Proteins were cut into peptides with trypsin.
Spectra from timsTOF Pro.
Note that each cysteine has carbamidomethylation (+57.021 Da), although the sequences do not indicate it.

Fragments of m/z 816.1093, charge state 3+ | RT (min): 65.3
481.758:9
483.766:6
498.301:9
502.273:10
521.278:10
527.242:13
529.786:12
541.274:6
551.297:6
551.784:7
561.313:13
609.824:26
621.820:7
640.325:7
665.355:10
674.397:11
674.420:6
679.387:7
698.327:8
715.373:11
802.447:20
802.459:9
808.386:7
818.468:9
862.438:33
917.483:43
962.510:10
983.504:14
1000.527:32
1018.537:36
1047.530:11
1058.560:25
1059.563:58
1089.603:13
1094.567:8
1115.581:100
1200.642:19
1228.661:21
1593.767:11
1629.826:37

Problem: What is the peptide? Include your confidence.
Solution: RYQLLQDTVTLGPVNSYHTLK, 0.99

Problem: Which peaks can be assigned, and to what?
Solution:
  498.30 y4+
  529.79 y9++
  561.31 b4+
  609.82 b10++
  665.36 y12++
  674.40 b5+
  698.33 int. PVNSYH
  802.46 b6+
  862.44 y7+
  917.48 b7+
  1000.53 b8-H2O+
  1018.54 b8+
  1058.56 y9+
  1115.58 y10+
  1200.64 b10-H2O+
  1228.66 y11+

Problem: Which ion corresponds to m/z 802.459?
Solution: The peak at m/z 802.459 is assigned to b6+, which represents the first 6 residues (RYQLLQ), charge 1+.